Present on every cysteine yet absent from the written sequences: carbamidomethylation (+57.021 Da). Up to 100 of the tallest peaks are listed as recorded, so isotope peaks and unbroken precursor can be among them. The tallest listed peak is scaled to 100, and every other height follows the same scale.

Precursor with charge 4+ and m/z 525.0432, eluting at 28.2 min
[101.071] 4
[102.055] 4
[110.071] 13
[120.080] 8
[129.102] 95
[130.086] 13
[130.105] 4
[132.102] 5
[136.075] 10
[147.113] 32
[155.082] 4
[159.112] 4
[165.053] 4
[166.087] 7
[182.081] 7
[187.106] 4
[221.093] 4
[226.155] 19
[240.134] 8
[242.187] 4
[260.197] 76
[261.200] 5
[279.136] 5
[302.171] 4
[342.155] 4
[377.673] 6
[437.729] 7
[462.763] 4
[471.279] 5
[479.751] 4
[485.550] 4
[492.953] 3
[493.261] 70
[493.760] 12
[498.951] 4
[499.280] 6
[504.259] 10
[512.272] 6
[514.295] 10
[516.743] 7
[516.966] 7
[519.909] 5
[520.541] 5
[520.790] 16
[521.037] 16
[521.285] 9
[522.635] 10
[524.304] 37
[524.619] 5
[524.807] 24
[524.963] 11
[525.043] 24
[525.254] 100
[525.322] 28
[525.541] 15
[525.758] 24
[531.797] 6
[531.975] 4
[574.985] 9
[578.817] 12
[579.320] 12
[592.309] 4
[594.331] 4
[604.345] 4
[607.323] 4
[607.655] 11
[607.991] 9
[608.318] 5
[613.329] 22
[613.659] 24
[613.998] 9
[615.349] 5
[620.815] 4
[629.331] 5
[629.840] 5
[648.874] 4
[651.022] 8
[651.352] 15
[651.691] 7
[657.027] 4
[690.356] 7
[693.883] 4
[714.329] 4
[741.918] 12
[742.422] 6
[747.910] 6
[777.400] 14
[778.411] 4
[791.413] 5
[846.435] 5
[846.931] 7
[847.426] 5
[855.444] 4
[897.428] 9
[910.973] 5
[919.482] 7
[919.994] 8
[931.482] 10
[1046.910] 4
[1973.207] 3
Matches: {"KQEKTPKTPKGPSSVEDIK": "99%"}
Chemical formula: C91H157N25O31 | Theoretical neutral mass: 2096.1477 Da | Matched intensity: 51% | Bond coverage: 14 of 18 | Observed mass: 2096.144 Da
Interpreted peaks: Imm-Q = 101.071 | Imm-E = 102.055 | b2-H2O(2+) = 120.080 | y1-H2O = 129.102 | y1-NH3 = 130.086 | y1-H2O 13C = 130.105 | y1 = 147.113 | internal GP = 155.082 | internal PK = 226.155 | b2-NH3 = 240.134 | y2-H2O = 242.187 | y2 = 260.197 | y2 13C = 261.200 | y5(2+) = 302.171 | y8(2+) = 437.729 | b8-NH3(2+) = 462.763 | b8(2+) = 471.279 | b14(3+) = 498.951 | y4 = 504.259 | b4 = 514.295 | parent-H2O(4+) = 520.541 | parent-NH3(4+) = 520.790 | parent-NH3(4+) 13C = 521.037 | y10-H2O(2+) = 521.285 | parent(4+) = 525.043 | b15(3+) = 531.975 | b16(3+) = 574.985 | y11(2+) = 578.817 | y11(2+) 13C = 579.320 | b17(3+) = 613.329 | b17(3+) 13C = 613.659 | b17(3+) 13C2 = 613.998 | b5 = 615.349 | y12-NH3(2+) = 620.815 | y12(2+) = 629.331 | b18(3+) = 651.022 | b18(3+) 13C = 651.352 | b18(3+) 13C2 = 651.691 | y18(3+) = 657.027 | y6 = 690.356 | y14(2+) = 741.918 | y14(2+) 13C = 742.422 | b14(2+) = 747.910 | y7 = 777.400 | b17-NH3(2+) = 910.973 | b17(2+) = 919.482 | y9 = 931.482

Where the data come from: Sample origin: Homo sapiens. enzyme=trypsin. The method of fragmentation was HCD.